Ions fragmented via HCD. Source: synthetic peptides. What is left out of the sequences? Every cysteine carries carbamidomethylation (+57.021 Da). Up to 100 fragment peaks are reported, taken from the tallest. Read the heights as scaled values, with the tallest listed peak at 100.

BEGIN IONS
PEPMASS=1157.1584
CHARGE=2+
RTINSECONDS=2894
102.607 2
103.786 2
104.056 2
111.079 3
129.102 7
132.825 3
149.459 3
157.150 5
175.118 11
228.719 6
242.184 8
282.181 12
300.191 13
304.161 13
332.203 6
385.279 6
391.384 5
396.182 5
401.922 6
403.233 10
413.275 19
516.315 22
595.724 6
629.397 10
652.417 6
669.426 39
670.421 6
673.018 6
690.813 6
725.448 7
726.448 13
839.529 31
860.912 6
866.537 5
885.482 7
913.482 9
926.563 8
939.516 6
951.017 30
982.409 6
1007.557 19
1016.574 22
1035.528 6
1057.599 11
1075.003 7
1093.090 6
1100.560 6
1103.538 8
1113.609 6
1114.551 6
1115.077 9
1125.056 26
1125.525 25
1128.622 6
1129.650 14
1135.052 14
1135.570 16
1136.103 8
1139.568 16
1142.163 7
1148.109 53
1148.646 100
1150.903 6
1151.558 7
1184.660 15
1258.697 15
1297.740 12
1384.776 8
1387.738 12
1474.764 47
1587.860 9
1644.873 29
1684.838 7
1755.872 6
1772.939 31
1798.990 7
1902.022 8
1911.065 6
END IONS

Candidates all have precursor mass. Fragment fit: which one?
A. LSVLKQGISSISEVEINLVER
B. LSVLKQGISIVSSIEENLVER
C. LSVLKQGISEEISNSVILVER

C fits best.

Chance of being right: 0.99
Explained peaks: {"precursor-NH3++": 1148.646, "y(13)": 1474.764, "b(6)": 669.426, "b(8)": 839.529, "y(16)": 1772.939, "y(17)++": 951.017, "y(15)": 1644.873, "y(9)": 1016.574, "y(4)": 516.315, "y(18)++": 1007.557, "b(4)": 413.275, "b(11)": 1184.660, "y(11)": 1258.697, "y(10)": 1129.650, "b(7)": 726.448, "b(3)": 300.191, "y(2)": 304.161, "b(12)": 1297.740, "b(3)-H2O": 282.181, "y(12)": 1387.738, "y(1)": 175.118, "y(5)": 629.397, "y(3)": 403.233, "y(14)": 1587.860, "b(9)": 926.563, "b(13)": 1384.776, "int(LK)": 242.184, "a(4)": 385.279, "b(18)": 1911.065}